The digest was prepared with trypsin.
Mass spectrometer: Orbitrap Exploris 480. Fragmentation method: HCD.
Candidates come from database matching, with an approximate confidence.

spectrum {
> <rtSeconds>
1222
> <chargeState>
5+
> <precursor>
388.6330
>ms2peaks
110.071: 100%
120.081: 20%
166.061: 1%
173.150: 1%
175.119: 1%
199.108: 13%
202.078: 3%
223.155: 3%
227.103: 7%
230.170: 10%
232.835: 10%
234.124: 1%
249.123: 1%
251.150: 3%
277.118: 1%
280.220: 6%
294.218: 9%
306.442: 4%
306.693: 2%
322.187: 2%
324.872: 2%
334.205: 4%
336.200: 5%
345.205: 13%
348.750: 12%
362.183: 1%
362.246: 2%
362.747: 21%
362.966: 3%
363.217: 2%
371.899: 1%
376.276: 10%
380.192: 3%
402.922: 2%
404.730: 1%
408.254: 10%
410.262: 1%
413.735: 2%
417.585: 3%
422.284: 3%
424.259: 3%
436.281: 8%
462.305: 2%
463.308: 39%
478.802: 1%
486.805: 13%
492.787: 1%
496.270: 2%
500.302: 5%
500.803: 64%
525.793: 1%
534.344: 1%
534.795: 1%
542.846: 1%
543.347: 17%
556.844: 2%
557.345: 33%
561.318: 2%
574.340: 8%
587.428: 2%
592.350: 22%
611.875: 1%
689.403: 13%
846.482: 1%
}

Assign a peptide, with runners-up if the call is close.
[TMT6plex]-K[TMT6plex]HFELHPESK[TMT6plex]
Conf.: very high, 99%
Also possible: nothing close

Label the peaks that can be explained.
| m/z | ion |
|---|---|
| 110.07 | imm. H |
| 120.08 | imm. F |
| 199.11 | int. PE-CO |
| 223.16 | y2-H2O 2+ |
| 227.10 | int. PE |
| 230.17 | cleaved tag |
| 249.12 | int. FE-CO |
| 251.15 | int. LH |
| 277.12 | int. FE |
| 294.22 | b1 2+ |
| 334.21 | b4 3+ |
| 336.20 | y4-H2O 2+ |
| 345.21 | y4 2+ |
| 362.18 | int. ELH-H2O |
| 362.75 | b2 2+ |
| 371.90 | b5 3+ |
| 376.28 | y1 |
| 380.19 | int. ELH |
| 404.73 | y5-H2O 2+ |
| 413.74 | y5 2+ |
| 417.59 | b6 3+ |
| 436.28 | b3 2+ |
| 463.31 | y2 |
| 500.80 | b4 2+ |
| 525.79 | y7-H2O 2+ |
| 534.80 | y7 2+ |
| 557.35 | b5 2+ |
| 574.34 | y3-H2O |
| 587.43 | b1 |
| 592.35 | y3 |
| 689.40 | y4 |

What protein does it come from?
T9SS C-terminal target domain-containing protein (EG352_03660, A0AAD1DUL3, Chryseobacterium indologenes), residues 35 to 44.